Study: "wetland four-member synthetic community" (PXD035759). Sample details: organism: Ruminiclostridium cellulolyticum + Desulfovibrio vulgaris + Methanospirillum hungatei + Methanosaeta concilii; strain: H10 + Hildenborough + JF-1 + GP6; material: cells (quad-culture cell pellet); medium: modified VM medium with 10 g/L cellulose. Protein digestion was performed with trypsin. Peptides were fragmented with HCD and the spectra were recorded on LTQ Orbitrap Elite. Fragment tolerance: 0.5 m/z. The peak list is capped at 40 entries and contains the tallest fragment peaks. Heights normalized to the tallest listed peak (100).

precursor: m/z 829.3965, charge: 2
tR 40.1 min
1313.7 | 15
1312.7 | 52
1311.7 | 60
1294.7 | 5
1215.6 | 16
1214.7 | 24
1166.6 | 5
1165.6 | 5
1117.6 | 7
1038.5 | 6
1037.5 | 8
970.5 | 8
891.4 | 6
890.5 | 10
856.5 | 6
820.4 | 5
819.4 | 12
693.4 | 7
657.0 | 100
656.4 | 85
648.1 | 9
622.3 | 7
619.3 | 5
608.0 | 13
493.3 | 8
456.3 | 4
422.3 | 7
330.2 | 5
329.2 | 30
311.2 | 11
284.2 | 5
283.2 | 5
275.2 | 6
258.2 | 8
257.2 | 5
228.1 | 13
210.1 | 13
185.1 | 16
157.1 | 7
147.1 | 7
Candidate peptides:
#1 GSTTPPFNYAEAFQK, 99%
Mods: none; Chemical formula: C76H108N18O24; Backbone bonds with an ion: 11 of 14; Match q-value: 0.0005; From protein: cellulase (Ccel_0735, B8I7V7); Residues: 32-46; Taxon: Ruminiclostridium cellulolyticum; Cleavage: one end was not made by the enzyme
Peaks accounted for:
| m/z | ion |
|---|---|
| 147.1 | y1 |
| 228.1 | b3-H2O |
| 257.2 | y2-H2O |
| 258.2 | y2-NH3 |
| 275.2 | y2 |
| 329.2 | b4-H2O |
| 422.3 | y3 |
| 493.3 | y4 |
| 608.0 | y10^2 |
| 622.3 | y5 |
| 656.4 | y11^2 |
| 693.4 | y6 |
| 856.5 | y7 |
| 970.5 | y8 |
| 1117.6 | y9 |
| 1165.6 | b11 |
| 1214.7 | y10 |
| 1215.6 | y10+i |
| 1294.7 | y11-NH3 |
| 1311.7 | y11 |
| 1312.7 | y11+i |